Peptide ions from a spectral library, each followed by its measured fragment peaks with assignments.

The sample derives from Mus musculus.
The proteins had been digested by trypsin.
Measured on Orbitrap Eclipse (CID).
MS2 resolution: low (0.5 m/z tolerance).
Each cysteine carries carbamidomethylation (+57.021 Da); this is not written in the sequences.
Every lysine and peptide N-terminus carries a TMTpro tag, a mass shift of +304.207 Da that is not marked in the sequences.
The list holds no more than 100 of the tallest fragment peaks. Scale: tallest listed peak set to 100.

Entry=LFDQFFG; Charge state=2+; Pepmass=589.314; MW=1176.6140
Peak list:
223.00|14 (y2)
370.18|1 (y3)
451.42|4
464.27|3
478.37|45
498.16|1
537.79|5
543.32|2
551.84|100
552.90|3
553.56|1
565.45|3 (b2)
580.39|4 (precursor-H2O²⁺)
601.22|2
648.83|2
658.36|2
680.37|2 (b3)
727.28|1
808.48|10 (b4)
937.55|1 (b5-H2O)
955.58|61 (b5)
956.95|1
Reliability: 98%